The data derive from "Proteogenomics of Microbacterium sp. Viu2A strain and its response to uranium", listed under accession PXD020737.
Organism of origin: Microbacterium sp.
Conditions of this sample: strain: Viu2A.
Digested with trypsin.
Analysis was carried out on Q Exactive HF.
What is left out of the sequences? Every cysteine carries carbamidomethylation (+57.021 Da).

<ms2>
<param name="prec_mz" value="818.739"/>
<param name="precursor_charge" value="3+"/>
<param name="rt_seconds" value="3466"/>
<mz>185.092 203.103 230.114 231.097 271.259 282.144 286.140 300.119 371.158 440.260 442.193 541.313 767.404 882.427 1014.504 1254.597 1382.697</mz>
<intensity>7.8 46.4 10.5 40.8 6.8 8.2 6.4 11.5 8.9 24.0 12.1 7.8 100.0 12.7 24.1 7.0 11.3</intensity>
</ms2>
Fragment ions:
440.260 → y4
541.313 → y5
767.404 → y7
882.427 → y8
1254.597 → y12
1382.697 → y13
231.097 → b2
300.119 → b3-H2O
371.158 → b4-H2O
442.193 → b5-H2O
203.103 → a2
230.114 → internal-SAA
286.140 → internal-AVD
Best candidate: TESAAVDPTTVKDSGIDPETPPRA
P(correct): 0.90
Competing matches: none
Elemental formula: C103H168N28O41; Theoretical neutral mass: 2453.1922 Da; Intensity explained: 86%; Bond coverage: 7 of 23; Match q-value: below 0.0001; Source protein: Sec-independent protein translocase protein TatA (tatA, A0AAJ5VE51); Protein positions: 55-78; Measured neutral mass: 2453.195 Da